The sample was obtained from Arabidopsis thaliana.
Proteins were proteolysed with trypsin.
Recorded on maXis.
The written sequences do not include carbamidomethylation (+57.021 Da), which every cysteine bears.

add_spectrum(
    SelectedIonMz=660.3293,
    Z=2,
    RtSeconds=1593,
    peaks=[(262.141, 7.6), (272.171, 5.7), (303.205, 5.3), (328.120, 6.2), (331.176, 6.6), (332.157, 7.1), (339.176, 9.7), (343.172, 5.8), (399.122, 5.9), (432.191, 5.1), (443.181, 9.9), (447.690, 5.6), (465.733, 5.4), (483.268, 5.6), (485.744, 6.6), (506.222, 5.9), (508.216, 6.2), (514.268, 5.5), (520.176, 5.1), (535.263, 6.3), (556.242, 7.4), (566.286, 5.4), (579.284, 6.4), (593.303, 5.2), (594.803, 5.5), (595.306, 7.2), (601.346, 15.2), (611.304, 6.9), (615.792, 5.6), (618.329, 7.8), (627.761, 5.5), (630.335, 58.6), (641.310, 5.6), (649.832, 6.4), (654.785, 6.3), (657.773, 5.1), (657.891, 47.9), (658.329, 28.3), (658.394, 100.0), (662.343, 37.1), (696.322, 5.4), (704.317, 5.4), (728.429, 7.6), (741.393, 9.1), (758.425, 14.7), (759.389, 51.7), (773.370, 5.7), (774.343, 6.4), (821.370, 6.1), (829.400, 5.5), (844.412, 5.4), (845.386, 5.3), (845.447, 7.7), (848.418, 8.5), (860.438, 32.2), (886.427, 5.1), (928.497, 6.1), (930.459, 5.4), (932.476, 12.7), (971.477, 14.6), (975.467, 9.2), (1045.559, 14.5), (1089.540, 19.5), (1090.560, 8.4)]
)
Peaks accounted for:
443.181 internal PSEE
485.744 y9-H2O++
658.329 b6
662.343 y6
759.389 y7
860.438 y8
971.477 y9-NH3
1089.540 y10
Interpretation: VMTQTPSEEIGK
P(correct): 75%
Lower-ranked matches: none
Precursor neutral mass: 1318.644 Da